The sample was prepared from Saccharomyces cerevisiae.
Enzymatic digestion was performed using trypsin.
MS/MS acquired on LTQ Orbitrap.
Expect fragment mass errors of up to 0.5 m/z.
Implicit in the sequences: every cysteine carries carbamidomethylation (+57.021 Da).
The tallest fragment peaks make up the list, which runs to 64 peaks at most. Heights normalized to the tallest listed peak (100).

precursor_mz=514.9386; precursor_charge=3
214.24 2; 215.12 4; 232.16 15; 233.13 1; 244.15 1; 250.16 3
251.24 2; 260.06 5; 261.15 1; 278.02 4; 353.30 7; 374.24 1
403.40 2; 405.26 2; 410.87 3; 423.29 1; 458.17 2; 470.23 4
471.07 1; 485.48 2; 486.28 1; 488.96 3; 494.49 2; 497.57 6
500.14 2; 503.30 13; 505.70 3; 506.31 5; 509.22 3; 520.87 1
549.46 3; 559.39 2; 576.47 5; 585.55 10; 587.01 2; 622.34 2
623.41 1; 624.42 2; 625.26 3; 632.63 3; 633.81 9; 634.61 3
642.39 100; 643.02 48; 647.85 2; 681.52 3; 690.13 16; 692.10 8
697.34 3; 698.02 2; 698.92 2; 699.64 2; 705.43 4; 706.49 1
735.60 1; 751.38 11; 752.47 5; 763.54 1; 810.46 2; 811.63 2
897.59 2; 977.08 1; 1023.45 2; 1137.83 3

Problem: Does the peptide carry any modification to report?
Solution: Yes, record a heavy SILAC label on R8 and a heavy SILAC label on K13.

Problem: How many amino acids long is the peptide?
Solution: A total of 13 residues.

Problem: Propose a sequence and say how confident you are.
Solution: {"CVNETLDR[Label:13C(6)]PLADK[Label:13C(6)]": 0.99}

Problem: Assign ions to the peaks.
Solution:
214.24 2 [?]; 215.12 4 [?]; 232.16 15 [a2]; 233.13 1 [?]; 244.15 1 [?]; 250.16 3 [y2-H2O]
251.24 2 [?]; 260.06 5 [b2]; 261.15 1 [?]; 278.02 4 [?]; 353.30 7 [?]; 374.24 1 [?]
403.40 2 [?]; 405.26 2 [?]; 410.87 3 [?]; 423.29 1 [?]; 458.17 2 [?]; 470.23 4 [y8++]
471.07 1 [?]; 485.48 2 [?]; 486.28 1 [?]; 488.96 3 [?]; 494.49 2 [?]; 497.57 6 [?]
500.14 2 [?]; 503.30 13 [b4]; 505.70 3 [?]; 506.31 5 [?]; 509.22 3 [?]; 520.87 1 [?]
549.46 3 [y5]; 559.39 2 [?]; 576.47 5 [?]; 585.55 10 [y10++]; 587.01 2 [?]; 622.34 2 [?]
623.41 1 [?]; 624.42 2 [?]; 625.26 3 [?]; 632.63 3 [?]; 633.81 9 [y11-NH3++ or y11-H2O++]; 634.61 3 [?]
642.39 100 [y11++]; 643.02 48 [?]; 647.85 2 [?]; 681.52 3 [?]; 690.13 16 [?]; 692.10 8 [y12++]
697.34 3 [?]; 698.02 2 [?]; 698.92 2 [?]; 699.64 2 [?]; 705.43 4 [?]; 706.49 1 [?]
735.60 1 [?]; 751.38 11 [?]; 752.47 5 [?]; 763.54 1 [?]; 810.46 2 [?]; 811.63 2 [?]
897.59 2 [?]; 977.08 1 [?]; 1023.45 2 [?]; 1137.83 3 [?]

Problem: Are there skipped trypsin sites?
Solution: Zero.

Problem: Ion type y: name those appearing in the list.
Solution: y5, y8, y10, y11 and y12.

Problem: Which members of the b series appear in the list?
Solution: b2 and b4.

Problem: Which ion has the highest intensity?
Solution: The signal at m/z 642.39 is annotated y11++: the last 11 residues (NETLDRPLADK), charge 2+.